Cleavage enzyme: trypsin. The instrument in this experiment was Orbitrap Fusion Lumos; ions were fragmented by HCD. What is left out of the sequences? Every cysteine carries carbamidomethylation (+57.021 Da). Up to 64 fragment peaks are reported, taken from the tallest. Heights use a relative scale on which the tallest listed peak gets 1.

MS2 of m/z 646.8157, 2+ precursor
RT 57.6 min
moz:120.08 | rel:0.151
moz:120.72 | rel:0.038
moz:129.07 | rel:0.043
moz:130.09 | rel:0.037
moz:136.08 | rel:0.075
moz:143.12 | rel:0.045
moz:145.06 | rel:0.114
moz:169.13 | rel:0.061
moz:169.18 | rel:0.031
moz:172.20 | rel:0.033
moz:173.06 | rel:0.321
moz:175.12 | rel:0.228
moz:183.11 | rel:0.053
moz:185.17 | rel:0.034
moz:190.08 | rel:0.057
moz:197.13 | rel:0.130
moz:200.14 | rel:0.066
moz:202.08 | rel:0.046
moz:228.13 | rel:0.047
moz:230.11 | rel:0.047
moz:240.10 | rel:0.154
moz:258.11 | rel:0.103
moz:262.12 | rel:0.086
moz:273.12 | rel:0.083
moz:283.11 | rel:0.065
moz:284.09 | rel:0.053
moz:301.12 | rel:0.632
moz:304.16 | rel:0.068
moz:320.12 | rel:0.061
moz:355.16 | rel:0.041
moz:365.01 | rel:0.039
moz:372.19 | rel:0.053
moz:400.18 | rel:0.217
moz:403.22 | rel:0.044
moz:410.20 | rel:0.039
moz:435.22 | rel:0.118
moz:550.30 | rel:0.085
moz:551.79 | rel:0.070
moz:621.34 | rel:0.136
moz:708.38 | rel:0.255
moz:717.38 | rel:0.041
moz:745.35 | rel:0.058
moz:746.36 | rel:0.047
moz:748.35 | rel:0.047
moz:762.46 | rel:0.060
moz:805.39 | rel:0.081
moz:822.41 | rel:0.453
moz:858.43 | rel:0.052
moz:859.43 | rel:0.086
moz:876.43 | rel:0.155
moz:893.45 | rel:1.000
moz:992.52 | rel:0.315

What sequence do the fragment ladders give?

The neutral mass is 1291.617 Da for the 2+ precursor at m/z 646.8157.

y series | from C-terminus | start H2O + H+ (19.018):
y1 175.12: +156.10 = R
y2 304.16: +129.04 = E
y4 550.30: +246.14 = tentatively F + V, order unknown
y5 621.34: +71.04 = A
y6 708.38: +87.04 = S
y7 822.41: +114.03 = N
y8 893.45: +71.04 = A
y9 992.52: +99.07 = V
Remaining mass between the last y ion and MH+: 300.10 = tentatively H + Y, or N + W, order unknown

b series, N-terminal residue first, counted from a proton (1.007):
b? 173.06: +172.05 = tentatively D + G, order unknown
b? 301.12: +128.06 = Q
b? 400.18: +99.06 = V

These steps get as far as [172.05 Da]QVANSA[246.14 Da]ER, leaving the gaps open.

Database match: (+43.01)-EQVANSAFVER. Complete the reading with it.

172.05: (+43.01)-E, 172.048 by calculation
246.14: FV, 246.137 by calculation
The whole peptide comes to 1291.616 Da, against 1291.617 measured.

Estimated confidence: 90%
Fragment matches: 120.08: immonium F; 145.06: a1; 173.06: b1; 175.12: y1; 200.14: internal QV-28; 202.08: internal NS; 228.13: internal QV; 273.12: a2; 283.11: b2-18; 284.09: b2-17; 301.12: b2; 304.16: y2; 372.19: a3; 400.18: b3; 550.30: y4; 551.79: y10-18(2+); 621.34: y5; 708.38: y6; 805.39: y7-17; 822.41: y7; 876.43: y8-17; 893.45: y8; 992.52: y9